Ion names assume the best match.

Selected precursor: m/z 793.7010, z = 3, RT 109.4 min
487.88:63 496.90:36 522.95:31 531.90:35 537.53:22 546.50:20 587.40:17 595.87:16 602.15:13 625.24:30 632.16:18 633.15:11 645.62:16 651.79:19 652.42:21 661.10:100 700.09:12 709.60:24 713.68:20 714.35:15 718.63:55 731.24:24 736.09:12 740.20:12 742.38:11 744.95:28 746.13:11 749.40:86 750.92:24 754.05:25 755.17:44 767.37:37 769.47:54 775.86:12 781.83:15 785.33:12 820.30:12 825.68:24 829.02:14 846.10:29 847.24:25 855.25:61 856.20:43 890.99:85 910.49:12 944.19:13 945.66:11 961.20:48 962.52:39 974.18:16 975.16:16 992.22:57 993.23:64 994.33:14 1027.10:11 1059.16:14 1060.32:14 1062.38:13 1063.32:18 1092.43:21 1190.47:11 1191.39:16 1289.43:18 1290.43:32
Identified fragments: 625.24 [y5] | 754.05 [y6 +E] | 855.25 [y7 +T] | 992.22 [y8 +H] | 496.90 [y8^2] | 546.50 [y9^2 +V] | 661.10 [y11^2 +TQ] | 718.63 [y12^2 +D] | 775.86 [y13^2 +D] | 825.68 [y14^2 +V] | 944.19 [b5] | 1059.16 [b6 +D] | 736.09 [y6-18] | 632.16 [b3-98] | 731.24 [b4-98] | 961.20 [b6-98] | 1062.38 [b7-98] | 1190.47 [b8-98] | 595.87 [b8-98^2] | 1289.43 [b9-98] | 713.68 [b10-98^2] | 910.49 [b13-98^2] | 829.02 [b4 or b12-98^2] | 856.20 [y7 isotope]
Call: [TMT6plex]-FWS[Phospho]VDDTQVHTEYSSLR
Match probability: 0.98
Close rivals: none
Elemental formula: C100[13C]4H153N25[15N]O36P
Theoretical neutral mass: 2378.0783 Da
Precursor mass error: +1.2 ppm
Explained intensity: 40%
Backbone bonds with an ion: 9 of 16
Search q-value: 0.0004
Observed mass: 2378.081 Da

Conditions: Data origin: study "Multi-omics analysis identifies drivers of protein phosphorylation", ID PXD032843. Sample organism: Mus musculus. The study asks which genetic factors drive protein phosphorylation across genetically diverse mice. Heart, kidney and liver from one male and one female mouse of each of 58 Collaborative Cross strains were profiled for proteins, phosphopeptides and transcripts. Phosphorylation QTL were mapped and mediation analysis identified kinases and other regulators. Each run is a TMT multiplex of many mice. Experimental condition: strain: Collaborative Cross strains (mixed in multiplex); material: liver; treatment: fasted 6 hours; extract: Fe-NTA phosphopeptide enrichment; multiplexed samples: male and female mice of 58 Collaborative Cross strains plus pooled reference. The digestion used trypsin. The fragments were produced by CID. Expect fragment mass errors of up to 0.5 m/z.